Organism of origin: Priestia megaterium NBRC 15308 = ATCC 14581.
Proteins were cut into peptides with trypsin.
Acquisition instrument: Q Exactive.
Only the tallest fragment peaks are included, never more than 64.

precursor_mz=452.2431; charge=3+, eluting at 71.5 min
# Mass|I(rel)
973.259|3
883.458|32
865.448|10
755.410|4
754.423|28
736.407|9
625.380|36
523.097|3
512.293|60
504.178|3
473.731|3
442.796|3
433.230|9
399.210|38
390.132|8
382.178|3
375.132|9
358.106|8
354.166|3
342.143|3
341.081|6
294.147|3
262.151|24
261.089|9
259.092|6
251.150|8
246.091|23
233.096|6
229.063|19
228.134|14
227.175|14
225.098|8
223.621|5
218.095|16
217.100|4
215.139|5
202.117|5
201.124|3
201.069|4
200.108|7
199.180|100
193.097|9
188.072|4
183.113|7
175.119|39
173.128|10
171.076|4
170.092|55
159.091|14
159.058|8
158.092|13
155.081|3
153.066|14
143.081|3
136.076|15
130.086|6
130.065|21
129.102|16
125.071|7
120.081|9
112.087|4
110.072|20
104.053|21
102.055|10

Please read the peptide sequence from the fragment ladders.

A precursor at m/z 452.2431 with charge 3+ means a neutral mass of 1353.707 Da.

y ions, from the C-terminus, starting at water plus a proton (19.018):
y1 175.119: +156.101 = R
y2 262.151: +87.032 = S
y3 399.210: +137.059 = H
y4 512.293: +113.083 = L/I
y5 625.380: +113.087 = L/I
y6 754.423: +129.043 = E
y7 883.458: +129.035 = E
Last y ion to whole peptide (MH+): 471.26 = residues left unassigned

These singly charged ions give only part of the sequence: [471.26]EELLHSR. Mass does not tell L from I, so L stands for either.

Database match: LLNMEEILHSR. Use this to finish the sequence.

LLNM weighs 471.252, for the gap of 471.26.
Peptide mass: 1353.707 Da (calculated).

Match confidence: secure, 99%
Ions assigned:
175.12  y1
262.15  y2
399.21  y3
200.11  y3++
512.29  y4
625.38  y5
754.42  y6
883.46  y7
227.18  b2
158.09  y1-NH3
382.18  y3-NH3
736.41  y6-H2O
865.45  y7-H2O
433.23  y7-H2O++
199.18  a2
218.10  internal NM-CO
225.10  internal HS
228.13  internal LN
233.10  internal ME-CO
246.09  internal NM
251.15  internal LH
259.09  internal EE
261.09  internal ME
375.13  internal NME
390.13  internal MEE
504.18  internal NMEE
102.06  E immonium
104.05  M immonium
110.07  H immonium
112.09  R-NH3 immonium